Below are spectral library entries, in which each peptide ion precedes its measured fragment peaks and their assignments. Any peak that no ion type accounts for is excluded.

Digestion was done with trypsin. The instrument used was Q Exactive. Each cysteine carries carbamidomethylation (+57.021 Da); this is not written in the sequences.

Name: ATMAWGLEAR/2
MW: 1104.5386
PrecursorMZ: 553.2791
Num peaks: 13
155.082 13 b2-H2O
158.093 9 y1-NH3
159.092 25 immonium W
173.093 18 b2
175.119 50 y1
246.156 32 y2
286.122 50 b3-H2O
304.133 17 b3
488.285 8 y4
545.305 86 y5
731.385 100 y6
802.423 77 y7
933.464 36 y8
ID confidence: 99%